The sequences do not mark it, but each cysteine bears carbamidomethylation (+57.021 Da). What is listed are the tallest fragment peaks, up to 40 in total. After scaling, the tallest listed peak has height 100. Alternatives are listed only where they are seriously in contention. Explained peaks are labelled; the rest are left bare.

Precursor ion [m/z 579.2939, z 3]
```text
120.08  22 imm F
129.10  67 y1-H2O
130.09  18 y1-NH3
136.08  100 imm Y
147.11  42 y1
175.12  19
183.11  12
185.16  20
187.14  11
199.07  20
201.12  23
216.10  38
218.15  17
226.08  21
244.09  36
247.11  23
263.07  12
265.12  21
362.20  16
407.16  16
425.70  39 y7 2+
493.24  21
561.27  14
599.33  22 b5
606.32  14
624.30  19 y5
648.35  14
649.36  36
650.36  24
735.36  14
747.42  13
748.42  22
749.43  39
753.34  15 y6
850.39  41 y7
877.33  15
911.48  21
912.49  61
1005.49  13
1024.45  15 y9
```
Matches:
* KGHYLISSPEENFSK - 0.90
Formula: C78H118N20O25
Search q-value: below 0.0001
Source protein: H15 domain-containing protein (100121809, A0A7M7LMQ1)
Protein's organism: Nasonia vitripennis
Measured neutral mass: 1734.860 Da

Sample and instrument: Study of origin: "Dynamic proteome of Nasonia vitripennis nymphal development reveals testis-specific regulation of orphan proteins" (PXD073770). The sample was sourced from Nasonia vitripennis. The protein sample was treated with trypsin for digestion. Measured on Q Exactive HF.